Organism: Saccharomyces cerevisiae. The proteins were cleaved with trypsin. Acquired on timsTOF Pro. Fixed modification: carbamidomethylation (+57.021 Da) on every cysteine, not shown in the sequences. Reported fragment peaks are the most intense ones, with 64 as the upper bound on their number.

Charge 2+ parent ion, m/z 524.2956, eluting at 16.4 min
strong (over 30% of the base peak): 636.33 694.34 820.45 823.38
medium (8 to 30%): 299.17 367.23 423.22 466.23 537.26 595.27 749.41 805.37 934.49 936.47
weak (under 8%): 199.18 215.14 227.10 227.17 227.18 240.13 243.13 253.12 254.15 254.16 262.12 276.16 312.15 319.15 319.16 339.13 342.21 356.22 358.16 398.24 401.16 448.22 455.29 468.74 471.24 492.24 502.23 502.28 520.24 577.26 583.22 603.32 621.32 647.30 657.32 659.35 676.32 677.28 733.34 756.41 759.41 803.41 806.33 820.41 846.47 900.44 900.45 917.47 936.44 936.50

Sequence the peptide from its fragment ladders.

For the precursor at m/z 524.2956 in charge state 2+, the neutral mass is 1046.577 Da.

y series from the C-terminal end, starting value H2O + H+ (19.018):
y2 276.16: +257.14 = a mass that would fit E + K, or R + T
y3 423.22: +147.06 = F
y4 537.26: +114.04 = N
y5 636.33: +99.07 = V
y6 749.41: +113.08 = L/I
y7 820.45: +71.04 = A
y8 934.49: +114.04 = N
The last y ion falls 113.09 short of MH+, which corresponds to L/I

Putting the steps together: LNALVNF[257.14]. This is not a full sequence. L = Leu or Ile.

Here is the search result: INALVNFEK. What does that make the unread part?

Gap 257.14 -> EK (257.138)
Calculated mass 1046.576 Da; observed 1046.577 Da.

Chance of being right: 0.99
What each peak is:
y(5)	636.33
y(7)	820.45
y(8)	934.49
y(4)	537.26
y(6)	749.41
y(3)	423.22
b(3)	299.17
y(8)-NH3	917.47
y(4)-NH3	520.24
y(2)	276.16